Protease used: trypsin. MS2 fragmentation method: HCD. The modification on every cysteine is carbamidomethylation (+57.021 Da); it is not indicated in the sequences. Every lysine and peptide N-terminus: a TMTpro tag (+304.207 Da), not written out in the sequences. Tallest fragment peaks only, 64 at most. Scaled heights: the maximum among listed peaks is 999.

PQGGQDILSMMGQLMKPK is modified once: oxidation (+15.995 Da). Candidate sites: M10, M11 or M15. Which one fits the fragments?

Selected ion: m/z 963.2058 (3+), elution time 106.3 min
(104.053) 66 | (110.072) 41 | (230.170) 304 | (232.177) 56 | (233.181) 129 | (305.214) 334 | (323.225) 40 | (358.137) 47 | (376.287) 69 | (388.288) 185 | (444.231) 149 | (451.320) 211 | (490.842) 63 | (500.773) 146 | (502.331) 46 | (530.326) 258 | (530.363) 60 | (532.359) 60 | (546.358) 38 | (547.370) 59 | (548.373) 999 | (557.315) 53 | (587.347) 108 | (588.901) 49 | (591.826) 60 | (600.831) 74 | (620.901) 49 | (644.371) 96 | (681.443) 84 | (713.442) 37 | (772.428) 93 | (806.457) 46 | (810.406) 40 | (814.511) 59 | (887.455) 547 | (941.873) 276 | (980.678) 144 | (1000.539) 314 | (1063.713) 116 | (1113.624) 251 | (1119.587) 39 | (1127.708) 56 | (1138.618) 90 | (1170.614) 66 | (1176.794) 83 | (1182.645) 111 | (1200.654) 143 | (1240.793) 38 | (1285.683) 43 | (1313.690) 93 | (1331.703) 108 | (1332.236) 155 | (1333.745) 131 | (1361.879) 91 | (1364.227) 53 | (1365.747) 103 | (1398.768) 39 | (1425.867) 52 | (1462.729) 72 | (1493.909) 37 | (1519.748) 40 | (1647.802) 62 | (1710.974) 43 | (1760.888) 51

Answer: M15 (PQGGQDILSMMGQLM(ox)KPK). Ion evidence (y4 at 1127.708, b11 at 1462.729 and b13 at 1647.802) fits M15, not M11. Ion(s) b10 at 1331.703, b11 at 1462.729 and b13 at 1647.802: match for M15, no match for M10.

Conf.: 99%
Ion assignments:
548.373	y2
887.455	b6
305.214	intact tag
1000.539	b7
941.873	parent-CH4SO+++
530.326	b2
1113.624	b8
451.320	y1
980.678	y3
1200.654	b9
1063.713	y4-CH4SO
1182.645	b9-H2O
587.347	b3
1331.703	b10
644.371	b4
772.428	b5
1313.690	b10-H2O
1361.879	y7-CH4SO
681.443	y7-CH4SO++
1176.794	y5-CH4SO
1462.729	b11
104.053	immonium M
1170.614	b16++
490.842	y3++
1647.802	b13
530.363	y2-H2O
1127.708	y4
1425.867	y7
1760.888	b14
620.901	y5++
588.901	y5-CH4SO++
358.137	internal GGQD
502.331	a2
1519.748	b12
1240.793	y5
713.442	y7++